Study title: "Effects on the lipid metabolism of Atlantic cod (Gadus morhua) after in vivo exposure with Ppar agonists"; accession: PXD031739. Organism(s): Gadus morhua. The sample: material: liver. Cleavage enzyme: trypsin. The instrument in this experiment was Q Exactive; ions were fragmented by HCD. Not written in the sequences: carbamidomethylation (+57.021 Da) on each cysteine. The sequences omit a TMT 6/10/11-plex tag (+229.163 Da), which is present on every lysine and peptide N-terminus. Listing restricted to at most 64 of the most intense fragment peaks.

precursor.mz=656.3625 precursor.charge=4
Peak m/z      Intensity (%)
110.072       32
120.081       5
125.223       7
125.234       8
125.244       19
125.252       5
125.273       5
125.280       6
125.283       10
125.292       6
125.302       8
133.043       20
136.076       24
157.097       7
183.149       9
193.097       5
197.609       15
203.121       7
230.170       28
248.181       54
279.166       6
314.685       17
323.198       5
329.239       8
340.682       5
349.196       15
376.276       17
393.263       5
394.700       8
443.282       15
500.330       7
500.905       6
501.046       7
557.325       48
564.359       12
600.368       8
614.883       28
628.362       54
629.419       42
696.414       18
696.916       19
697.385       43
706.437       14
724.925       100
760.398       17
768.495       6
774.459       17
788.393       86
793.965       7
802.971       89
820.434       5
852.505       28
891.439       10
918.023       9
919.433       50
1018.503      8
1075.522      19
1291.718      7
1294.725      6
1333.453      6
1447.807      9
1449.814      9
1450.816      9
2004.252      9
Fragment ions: {"133.043": "imm. C(cam)", "136.076": "imm. Y", "157.097": "int VG", "230.170": "cleaved tag", "329.239": "b1", "376.276": "y1", "393.263": "y5^2", "443.282": "b2", "500.330": "y7^2", "557.325": "b3", "564.359": "y8^2", "600.368": "a4", "614.883": "y9^2", "628.362": "b4", "629.419": "y4", "696.414": "y10^2", "696.916": "y10^2 iso1", "724.925": "y11^2", "760.398": "a5", "768.495": "y5-NH3", "774.459": "y12^2", "788.393": "b5", "793.965": "y13-H2O^2", "802.971": "y13^2", "852.505": "y14^2", "891.439": "a6", "918.023": "y15^2", "919.433": "b6", "1018.503": "b7", "1075.522": "b8"}
Possible sequences:
* VNNACMVGVGYTQTLRPGVK: almost certain
PTMs: only the fixed ones | Calculated monoisotopic mass: 2621.4187 Da | Precursor mass error: +0.8 ppm | Explained intensity: 68% | Cleavages seen: 16 of 19 | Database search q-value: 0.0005 | Source protein: Non-selective voltage-gated ion channel VDAC3 (vdac3, A0A8C5BF59) | Protein positions: 252-271 | Precursor neutral mass: 2621.421 Da